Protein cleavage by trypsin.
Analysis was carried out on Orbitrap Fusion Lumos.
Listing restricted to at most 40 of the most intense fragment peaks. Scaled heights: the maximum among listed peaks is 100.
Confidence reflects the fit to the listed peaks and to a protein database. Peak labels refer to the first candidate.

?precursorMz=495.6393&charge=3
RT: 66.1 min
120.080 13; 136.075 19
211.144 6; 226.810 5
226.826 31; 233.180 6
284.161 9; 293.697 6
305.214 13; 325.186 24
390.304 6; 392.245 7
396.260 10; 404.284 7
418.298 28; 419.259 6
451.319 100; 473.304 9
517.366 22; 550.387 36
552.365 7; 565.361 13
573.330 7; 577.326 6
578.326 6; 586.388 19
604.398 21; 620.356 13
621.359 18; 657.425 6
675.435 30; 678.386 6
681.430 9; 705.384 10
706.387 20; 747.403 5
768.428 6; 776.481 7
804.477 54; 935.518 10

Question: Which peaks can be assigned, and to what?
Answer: {"305.214": "intact tag", "390.304": "a1+", "418.298": "b1+", "451.319": "y1+", "517.366": "b2+", "550.387": "y2+", "586.388": "b3-H2O+", "604.398": "b3+", "657.425": "b4-H2O+", "675.435": "b4+", "681.430": "y3+", "776.481": "a5+", "804.477": "b5+", "935.518": "b6+"}

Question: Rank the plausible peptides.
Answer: [+304.2071]-IVSAEMVK[+304.2071] (very high, 99%)

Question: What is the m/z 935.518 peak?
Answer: The ion b6+ gives the peak at m/z 935.518; it corresponds to the first 6 residues (IVSAEM), charge 1+.

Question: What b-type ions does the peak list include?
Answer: b1, b2, b3, b4, b5 and b6.